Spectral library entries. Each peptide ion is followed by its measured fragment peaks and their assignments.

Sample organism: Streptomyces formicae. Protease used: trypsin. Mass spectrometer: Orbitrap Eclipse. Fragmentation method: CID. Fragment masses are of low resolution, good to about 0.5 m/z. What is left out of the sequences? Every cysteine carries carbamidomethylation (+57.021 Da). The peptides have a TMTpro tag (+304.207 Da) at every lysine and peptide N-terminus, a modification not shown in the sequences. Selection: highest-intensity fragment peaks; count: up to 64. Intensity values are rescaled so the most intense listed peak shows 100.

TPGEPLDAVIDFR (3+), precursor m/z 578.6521
mass=284.1;height=4,
mass=322.2;height=13 (y2),
mass=323.3;height=4,
mass=326.2;height=16,
mass=345.3;height=6,
mass=381.3;height=2,
mass=388.3;height=3,
mass=393.7;height=29,
mass=394.2;height=7,
mass=397.2;height=9,
mass=406.3;height=28 (b1),
mass=437.2;height=27 (y3),
mass=438.2;height=6 (y3 M+1),
mass=450.3;height=18 (b6(2+)),
mass=450.8;height=3,
mass=451.3;height=14,
mass=452.4;height=5,
mass=464.2;height=2,
mass=496.3;height=3,
mass=498.8;height=4 (b7-H2O(2+)),
mass=505.3;height=13,
mass=507.8;height=26 (b7(2+)),
mass=508.4;height=7,
mass=514.3;height=4,
mass=518.3;height=3,
mass=523.3;height=100 (y9(2+)),
mass=523.9;height=42,
mass=534.2;height=8,
mass=542.9;height=7,
mass=543.3;height=78 (b8(2+)),
mass=543.8;height=24,
mass=550.3;height=67 (y4),
mass=551.3;height=13 (y4 M+1),
mass=557.4;height=4,
mass=560.4;height=11 (b3),
mass=567.2;height=4,
mass=569.3;height=5,
mass=569.8;height=13,
mass=592.8;height=37 (b9(2+)),
mass=593.4;height=17,
mass=609.3;height=8,
mass=649.5;height=74 (b10(2+) or y5),
mass=650.4;height=9,
mass=652.8;height=3,
mass=680.3;height=5,
mass=688.5;height=5,
mass=689.4;height=93 (b4),
mass=690.4;height=16 (b4 M+1),
mass=705.4;height=5,
mass=706.4;height=4,
mass=706.8;height=3,
mass=720.4;height=19 (y6),
mass=721.4;height=6 (y6 M+1),
mass=724.4;height=3,
mass=780.9;height=2,
mass=835.5;height=24 (y7),
mass=836.4;height=8 (y7 M+1),
mass=899.6;height=3 (b6),
mass=910.4;height=2,
mass=928.5;height=3,
mass=948.5;height=3 (y8),
mass=1045.5;height=7 (y9),
mass=1046.6;height=4 (y9 M+1),
mass=1085.5;height=3 (b8)
Certainty: secure

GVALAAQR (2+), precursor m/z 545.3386
mass=175.1;height=5 (y1),
mass=230.2;height=4,
mass=286.2;height=4 (y2-NH3),
mass=305.3;height=3,
mass=323.2;height=4,
mass=340.1;height=3,
mass=357.2;height=5 (y3-NH3),
mass=358.7;height=12,
mass=362.3;height=8 (b1),
mass=394.2;height=4,
mass=445.1;height=3 (y4),
mass=451.3;height=6,
mass=461.2;height=8 (b2),
mass=472.2;height=4,
mass=472.7;height=3,
mass=478.6;height=3,
mass=480.2;height=11,
mass=487.8;height=3,
mass=492.2;height=3,
mass=501.5;height=4,
mass=508.8;height=3,
mass=510.3;height=36,
mass=514.3;height=3 (b3-H2O),
mass=519.0;height=5,
mass=519.4;height=7,
mass=522.7;height=3,
mass=524.2;height=7,
mass=527.2;height=7,
mass=527.8;height=4,
mass=532.3;height=12 (b3),
mass=533.3;height=3 (b3 M+1),
mass=536.3;height=30 (p-H2O(2+)),
mass=536.9;height=11,
mass=537.2;height=3,
mass=539.5;height=3,
mass=590.0;height=4,
mass=629.3;height=8 (y6),
mass=638.0;height=3,
mass=641.6;height=3,
mass=642.4;height=63,
mass=645.3;height=21 (b4),
mass=649.3;height=4,
mass=716.5;height=20 (b5),
mass=728.5;height=6 (y7),
mass=785.3;height=6,
mass=787.5;height=24 (b6),
mass=804.4;height=4,
mass=857.5;height=8,
mass=860.5;height=10,
mass=887.5;height=3,
mass=911.5;height=3,
mass=915.5;height=23 (b7),
mass=928.6;height=100,
mass=929.5;height=40,
mass=930.5;height=11,
mass=931.5;height=16,
mass=932.5;height=30,
mass=933.1;height=4,
mass=933.6;height=39,
mass=934.6;height=53,
mass=935.6;height=21,
mass=957.5;height=6,
mass=959.5;height=3,
mass=963.5;height=3
Certainty: secure

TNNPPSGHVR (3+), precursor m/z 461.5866
mass=175.1;height=4 (y1),
mass=230.1;height=2,
mass=274.1;height=2 (y2),
mass=295.2;height=2,
mass=300.1;height=2,
mass=305.1;height=2,
mass=309.1;height=5,
mass=317.7;height=10 (y6-H2O(2+) or b3(2+)),
mass=323.1;height=3,
mass=336.2;height=2,
mass=343.7;height=4,
mass=357.5;height=2,
mass=362.7;height=2,
mass=366.1;height=11 (y7-H2O(2+) or b4(2+)),
mass=366.6;height=6,
mass=374.4;height=2,
mass=375.2;height=97 (y7(2+)),
mass=375.7;height=29,
mass=376.3;height=3,
mass=388.5;height=2,
mass=406.2;height=4 (b1),
mass=415.3;height=5,
mass=423.5;height=5,
mass=424.1;height=3,
mass=426.6;height=4,
mass=432.2;height=6 (y8(2+)),
mass=435.1;height=100,
mass=443.7;height=28,
mass=446.5;height=16,
mass=446.9;height=3,
mass=449.7;height=7,
mass=450.1;height=31,
mass=450.6;height=6,
mass=452.2;height=15,
mass=452.7;height=21,
mass=453.2;height=3,
mass=456.0;height=64 (p-H2O(3+)),
mass=468.4;height=5 (y4),
mass=479.8;height=11,
mass=520.3;height=13 (b2),
mass=555.3;height=8 (y5),
mass=582.2;height=2,
mass=589.4;height=2,
mass=604.9;height=3 (b9(2+)),
mass=605.3;height=5,
mass=617.3;height=11 (b3-NH3),
mass=618.4;height=2 (b3-NH3 M+1),
mass=634.3;height=66 (b3),
mass=635.3;height=16 (b3 M+1),
mass=652.3;height=36 (y6),
mass=653.0;height=2,
mass=653.3;height=10,
mass=676.4;height=3,
mass=747.3;height=4,
mass=749.3;height=10 (y7),
mass=760.4;height=2,
mass=761.4;height=13,
mass=762.4;height=8,
mass=763.4;height=7,
mass=764.4;height=6,
mass=765.5;height=3,
mass=766.4;height=4,
mass=767.5;height=6,
mass=790.6;height=2
Certainty: secure